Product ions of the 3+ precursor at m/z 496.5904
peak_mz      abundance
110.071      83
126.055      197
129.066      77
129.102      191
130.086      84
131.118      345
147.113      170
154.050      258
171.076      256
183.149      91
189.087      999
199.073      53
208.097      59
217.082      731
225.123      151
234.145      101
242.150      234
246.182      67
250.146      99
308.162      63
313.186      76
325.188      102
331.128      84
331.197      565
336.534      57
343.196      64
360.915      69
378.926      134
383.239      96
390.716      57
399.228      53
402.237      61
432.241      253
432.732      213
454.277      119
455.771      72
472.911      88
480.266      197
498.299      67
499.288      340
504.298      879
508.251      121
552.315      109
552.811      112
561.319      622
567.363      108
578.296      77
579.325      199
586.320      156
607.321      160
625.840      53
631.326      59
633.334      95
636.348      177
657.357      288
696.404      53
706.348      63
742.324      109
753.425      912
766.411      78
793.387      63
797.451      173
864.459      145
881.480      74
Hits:
1) SENPIK(+162.05)ASPAPSK 0.85
2) another sequence or form 0.15
Mass error: -1.4 ppm
Share of listed intensity explained: 37%
Cleavages seen: 9 of 12
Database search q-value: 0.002
Observed mass: 1486.749 Da
Order not fixed by the main ion series: S1-E2, P4-K6
Matched peaks: 147.11 y1, 234.15 y2, 331.20 y3, 402.24 y4, 499.29 y5, 250.15 y5++, 586.32 y6, 657.36 y7, 579.33 y10++, 636.35 y11++, 217.08 b2, 331.13 b3, 129.10 y1-H2O, 130.09 y1-NH3, 313.19 y3-H2O, 199.07 b2-H2O, 189.09 a2, 325.19 internal-NPI

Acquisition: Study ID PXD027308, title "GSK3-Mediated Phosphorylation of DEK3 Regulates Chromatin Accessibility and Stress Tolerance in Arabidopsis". Species of origin: Arabidopsis thaliana. Recorded for this sample: material: seedling nuclei; time: 10 days old; treatment: GFP immunoprecipitation; extract: anti-GFP pull-down of cross-linked nuclear extract. Proteolysis was carried out with trypsin. MS2 spectra: HCD, acquired on Q Exactive.